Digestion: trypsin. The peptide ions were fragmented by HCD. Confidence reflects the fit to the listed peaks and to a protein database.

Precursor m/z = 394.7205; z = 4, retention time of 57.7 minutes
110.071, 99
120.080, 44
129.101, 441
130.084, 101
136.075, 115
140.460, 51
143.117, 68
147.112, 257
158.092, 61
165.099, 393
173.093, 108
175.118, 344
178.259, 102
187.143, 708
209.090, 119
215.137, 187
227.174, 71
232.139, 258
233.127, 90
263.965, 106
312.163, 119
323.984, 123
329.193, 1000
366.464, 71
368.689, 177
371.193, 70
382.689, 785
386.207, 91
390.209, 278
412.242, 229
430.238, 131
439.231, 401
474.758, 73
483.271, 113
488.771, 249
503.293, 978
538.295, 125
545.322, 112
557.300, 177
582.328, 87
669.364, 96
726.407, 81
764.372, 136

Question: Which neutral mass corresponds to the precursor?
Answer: With 1.00728 as the proton mass, (m/z − 1.00728) × 4 = 1574.853 Da.

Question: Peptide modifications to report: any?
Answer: No, there is none to report.

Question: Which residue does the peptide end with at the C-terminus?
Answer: R = arginine.

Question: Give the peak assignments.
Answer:
175.12	y(1)
232.14	y(2)
329.19	y(3)
165.10	y(3)^2
430.24	y(4)
764.37	b(7)
382.69	b(7)^2
439.23	b(8)^2
488.77	b(9)^2
538.30	b(10)^2
158.09	y(1)-NH3
312.16	y(3)-NH3
483.27	y(5)-H2O
582.33	y(6)-H2O
173.09	internal-TA
110.07	Imm-H

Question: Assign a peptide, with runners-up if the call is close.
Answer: NKDTAPHIVVATPGR
Confidence: 0.99